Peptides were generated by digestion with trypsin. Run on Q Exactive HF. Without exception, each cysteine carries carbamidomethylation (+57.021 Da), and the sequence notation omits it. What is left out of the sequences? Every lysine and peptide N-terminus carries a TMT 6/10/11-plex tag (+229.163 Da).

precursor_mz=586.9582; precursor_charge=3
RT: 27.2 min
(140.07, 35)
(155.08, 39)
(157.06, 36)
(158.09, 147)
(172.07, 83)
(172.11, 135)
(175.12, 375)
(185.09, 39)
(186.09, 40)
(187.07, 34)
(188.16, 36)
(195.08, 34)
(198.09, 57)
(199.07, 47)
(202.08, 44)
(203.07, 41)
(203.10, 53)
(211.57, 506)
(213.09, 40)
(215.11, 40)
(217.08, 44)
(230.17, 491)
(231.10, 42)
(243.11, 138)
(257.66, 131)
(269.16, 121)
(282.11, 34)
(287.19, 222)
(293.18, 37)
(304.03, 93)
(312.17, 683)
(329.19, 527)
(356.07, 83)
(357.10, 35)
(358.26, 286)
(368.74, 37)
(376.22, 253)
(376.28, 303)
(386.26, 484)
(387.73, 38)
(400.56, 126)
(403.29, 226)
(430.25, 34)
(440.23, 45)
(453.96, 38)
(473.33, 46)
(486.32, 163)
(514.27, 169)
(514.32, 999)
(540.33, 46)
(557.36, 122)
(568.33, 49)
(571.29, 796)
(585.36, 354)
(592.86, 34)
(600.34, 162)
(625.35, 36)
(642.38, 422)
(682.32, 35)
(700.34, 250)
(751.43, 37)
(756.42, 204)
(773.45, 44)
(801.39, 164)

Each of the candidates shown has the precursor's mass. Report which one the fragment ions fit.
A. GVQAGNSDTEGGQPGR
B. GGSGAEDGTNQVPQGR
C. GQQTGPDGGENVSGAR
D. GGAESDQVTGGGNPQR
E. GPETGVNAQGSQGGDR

A fits best.

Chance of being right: 0.99
Annotated peaks: 155.08 [internal PG], 158.09 [y1-NH3], 172.07 [internal GN], 175.12 [y1], 186.09 [internal GQ], 187.07 [internal EG], 199.07 [internal DT-H2O], 202.08 [internal NS], 203.07 [internal SD], 203.10 [internal TE-CO], 213.09 [internal TE-H2O], 215.11 [y2-NH3], 217.08 [internal DT], 230.17 [intact tag], 231.10 [internal TE], 243.11 [internal AGN], 287.19 [b1], 312.17 [y3-NH3], 329.19 [y3], 358.26 [a2], 386.26 [b2], 440.23 [y4-NH3], 486.32 [a3], 514.27 [y5], 514.32 [b3], 557.36 [a4], 568.33 [b4-NH3], 571.29 [y6], 585.36 [b4], 625.35 [b5-NH3], 642.38 [b5], 682.32 [y7-H2O], 700.34 [y7], 756.42 [b6], 801.39 [y8]